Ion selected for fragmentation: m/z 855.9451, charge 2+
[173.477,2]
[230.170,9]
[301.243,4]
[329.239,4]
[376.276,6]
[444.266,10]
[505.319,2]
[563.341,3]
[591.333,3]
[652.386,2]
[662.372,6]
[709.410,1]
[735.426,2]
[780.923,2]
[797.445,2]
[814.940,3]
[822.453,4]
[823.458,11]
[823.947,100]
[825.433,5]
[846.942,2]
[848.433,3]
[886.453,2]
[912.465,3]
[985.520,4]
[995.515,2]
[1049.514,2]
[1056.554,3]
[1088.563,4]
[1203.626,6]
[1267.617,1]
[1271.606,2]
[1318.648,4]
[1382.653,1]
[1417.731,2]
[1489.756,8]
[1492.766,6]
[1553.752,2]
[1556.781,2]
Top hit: (tmt)-VDFAYSM(ox)FEK(tmt) (99%)
PTMs: a TMT 6/10/11-plex tag on the N-terminus, oxidation on M7 and a TMT 6/10/11-plex tag on K10; Molecular formula: C74[13C]8H121N13[15N]2O22S; Calculated mass: 1709.8740 Da; Bond coverage: 9 of 9; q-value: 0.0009; Precursor neutral mass: 1709.876 Da; Residues whose order the peaks leave open: none
Peaks accounted for:
823.947 → precursor-CH4SO++
444.266 → b2
230.170 → cleaved tag
1203.626 → y8-CH4SO
662.372 → b4
376.276 → y1
825.433 → b5
822.453 → y5-CH4SO
985.520 → y6-CH4SO
1318.648 → y9-CH4SO
329.239 → b1
301.243 → a1
591.333 → b3
1056.554 → y7-CH4SO
912.465 → b6
563.341 → a3
735.426 → y4-CH4SO
846.942 → precursor-H2O++
652.386 → y3
886.453 → y5
1271.606 → b9-CH4SO
505.319 → y2
1049.514 → y6
1267.617 → y8
1382.653 → y9

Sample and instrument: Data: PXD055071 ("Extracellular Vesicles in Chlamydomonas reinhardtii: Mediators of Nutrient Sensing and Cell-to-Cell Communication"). Source species: Chlamydomonas reinhardtii. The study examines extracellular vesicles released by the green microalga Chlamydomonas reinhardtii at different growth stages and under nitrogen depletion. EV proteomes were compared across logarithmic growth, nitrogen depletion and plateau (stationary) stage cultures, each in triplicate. Recorded for this sample: material: extracellular vesicles from culture medium. Proteins were digested with trypsin. The instrument was Orbitrap Fusion, and the fragmentation method was HCD.